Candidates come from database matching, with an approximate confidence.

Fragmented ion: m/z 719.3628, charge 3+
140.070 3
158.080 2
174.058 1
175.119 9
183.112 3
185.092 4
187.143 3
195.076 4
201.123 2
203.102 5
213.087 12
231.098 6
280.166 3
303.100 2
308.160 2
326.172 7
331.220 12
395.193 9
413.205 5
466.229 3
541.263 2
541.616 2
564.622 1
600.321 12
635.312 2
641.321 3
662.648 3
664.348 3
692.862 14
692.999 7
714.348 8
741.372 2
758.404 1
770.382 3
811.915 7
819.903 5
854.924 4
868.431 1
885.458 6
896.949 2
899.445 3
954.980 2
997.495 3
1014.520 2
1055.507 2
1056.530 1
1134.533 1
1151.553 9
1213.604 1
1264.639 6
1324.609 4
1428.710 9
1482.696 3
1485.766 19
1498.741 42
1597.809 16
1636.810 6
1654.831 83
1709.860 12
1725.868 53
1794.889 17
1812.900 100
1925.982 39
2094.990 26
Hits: {"ETLSAGVAYLHEGVEPGDRR": 0.99}
Elemental formula: C92H146N28O32
Mass error: +0.4 ppm
Intensity explained: 72%
Bond coverage: 12 of 19
Protein match: U5 small nuclear ribonucleoprotein 200 kDa helicase (LOC113505650, A0A7E5WTU0)
Residues: 1614-1633
Protein's organism: Trichoplusia ni
Observed mass: 2155.067 Da
Order not shown by the fragments: E1-T2, A8-Y9, H11-E12, G13-E15, P16-D18
Peak identities:
175.119  y1
183.112  LS-H2O internal
201.123  LS internal
203.102  a2
213.087  b2-H2O
231.098  b2
326.172  b3-H2O
331.220  y2
413.205  b4-H2O
541.263  b6-H2O
600.321  y5
854.924  y16-NH3^2+
868.431  y8-NH3
885.458  y8
954.980  y18-NH3^2+
1134.533  y10-NH3
1151.553  y10
1264.639  y11
1498.741  y13
1597.809  y14
1636.810  y15-H2O
1654.831  y15
1725.868  y16
1794.889  y17-H2O
1812.900  y17
1925.982  y18

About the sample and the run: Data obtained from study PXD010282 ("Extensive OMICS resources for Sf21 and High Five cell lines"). Species in the dataset: Spodoptera frugiperda and Trichoplusia ni. Sample details: strain: High Five; material: cells; extract: tryptic peptides, high pH reversed-phase prefractionated; method: MaxQuant Andromeda peak list, HCD FTMS. Proteolysis was carried out with trypsin. Charge deconvolution was applied to those fragments whose charge was readable.